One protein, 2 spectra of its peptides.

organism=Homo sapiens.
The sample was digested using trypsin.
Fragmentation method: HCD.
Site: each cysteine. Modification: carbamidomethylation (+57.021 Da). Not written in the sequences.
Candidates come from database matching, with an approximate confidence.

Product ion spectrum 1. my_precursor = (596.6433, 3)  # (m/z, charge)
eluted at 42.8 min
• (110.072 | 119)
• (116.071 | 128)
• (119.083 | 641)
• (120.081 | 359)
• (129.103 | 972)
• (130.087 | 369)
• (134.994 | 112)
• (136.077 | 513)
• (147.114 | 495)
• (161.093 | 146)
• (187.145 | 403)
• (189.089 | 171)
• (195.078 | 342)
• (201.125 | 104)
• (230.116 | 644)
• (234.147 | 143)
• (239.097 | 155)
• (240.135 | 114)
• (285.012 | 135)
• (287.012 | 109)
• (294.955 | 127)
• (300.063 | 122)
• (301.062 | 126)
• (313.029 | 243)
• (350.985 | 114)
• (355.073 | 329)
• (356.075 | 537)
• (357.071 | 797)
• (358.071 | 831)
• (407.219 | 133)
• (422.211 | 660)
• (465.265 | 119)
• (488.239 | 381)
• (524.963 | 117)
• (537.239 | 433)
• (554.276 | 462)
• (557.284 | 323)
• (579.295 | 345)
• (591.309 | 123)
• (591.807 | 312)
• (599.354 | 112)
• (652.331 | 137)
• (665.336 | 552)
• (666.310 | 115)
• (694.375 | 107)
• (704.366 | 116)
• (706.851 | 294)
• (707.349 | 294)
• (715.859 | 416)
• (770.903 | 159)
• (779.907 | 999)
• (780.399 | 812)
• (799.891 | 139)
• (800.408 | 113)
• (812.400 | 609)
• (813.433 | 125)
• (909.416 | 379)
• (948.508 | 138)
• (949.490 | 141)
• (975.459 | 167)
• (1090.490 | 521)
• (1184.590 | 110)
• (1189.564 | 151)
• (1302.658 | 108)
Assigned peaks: {"y13++": 779.907, "y1-H2O": 129.103, "y4": 422.211, "b2": 230.116, "y7": 812.400, "y6": 665.336, "y9": 1090.490, "imm Y": 136.077, "y1": 147.114, "y5": 537.239, "y12++": 715.859, "y8++": 488.239, "y1-NH3": 130.087, "imm F": 120.081, "y12-NH3++": 707.349, "y12-H2O++": 706.851, "y8": 975.459, "y13-H2O++": 770.903, "y10": 1189.564, "b5": 599.354, "y11": 1302.658}
Leading candidate: TQKQLVDYFKDSGMK
Est. probability: 0.99
Alternative assignments: n/a

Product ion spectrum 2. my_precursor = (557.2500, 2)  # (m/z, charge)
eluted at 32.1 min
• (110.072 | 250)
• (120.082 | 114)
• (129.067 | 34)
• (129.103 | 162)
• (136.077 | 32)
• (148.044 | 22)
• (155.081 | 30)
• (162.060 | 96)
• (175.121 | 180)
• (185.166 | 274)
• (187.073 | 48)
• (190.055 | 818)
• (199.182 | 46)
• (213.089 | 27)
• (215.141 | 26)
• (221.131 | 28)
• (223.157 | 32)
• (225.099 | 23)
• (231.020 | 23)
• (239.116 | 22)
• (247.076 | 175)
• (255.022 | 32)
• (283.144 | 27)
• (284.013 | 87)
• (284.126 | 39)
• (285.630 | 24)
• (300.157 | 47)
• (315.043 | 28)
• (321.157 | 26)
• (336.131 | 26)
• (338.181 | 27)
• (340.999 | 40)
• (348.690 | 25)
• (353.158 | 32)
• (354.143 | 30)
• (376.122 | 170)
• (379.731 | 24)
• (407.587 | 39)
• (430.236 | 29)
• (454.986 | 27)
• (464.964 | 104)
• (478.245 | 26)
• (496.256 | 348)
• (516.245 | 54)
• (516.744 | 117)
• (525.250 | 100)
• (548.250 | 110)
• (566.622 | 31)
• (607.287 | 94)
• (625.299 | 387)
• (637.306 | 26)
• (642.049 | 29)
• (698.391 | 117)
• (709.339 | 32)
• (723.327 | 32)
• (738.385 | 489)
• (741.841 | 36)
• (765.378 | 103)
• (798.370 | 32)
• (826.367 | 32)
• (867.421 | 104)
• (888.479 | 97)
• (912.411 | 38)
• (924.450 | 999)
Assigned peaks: {"y8": 924.450, "b1": 190.055, "y6": 738.385, "y5": 625.299, "y4": 496.256, "y1": 175.121, "b2": 247.076, "b3": 376.122, "precursor-H2O++": 548.250, "y7": 867.421, "precursor-CH4SO++": 525.250, "a1": 162.060, "y5-H2O": 607.287, "internal-GE": 187.073, "internal-GEI": 300.157, "imm Y": 136.077, "y2": 338.181, "y4-H2O": 478.245, "y2-NH3": 321.157}
Leading candidate: (+42.01)-M(+15.99)GEIEGTYR
Est. probability: 0.99
Alternative assignments: n/a

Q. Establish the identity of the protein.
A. FERM, ARHGEF and pleckstrin domain-containing protein 2 (FARP2, O94887).

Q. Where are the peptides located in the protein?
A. MGEIEGTYR (1-9), TQKQLVDYFKDSGMK (347-361).

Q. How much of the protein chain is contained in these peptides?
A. The peptides cover 24 of the 1054 residues, i.e. 2%.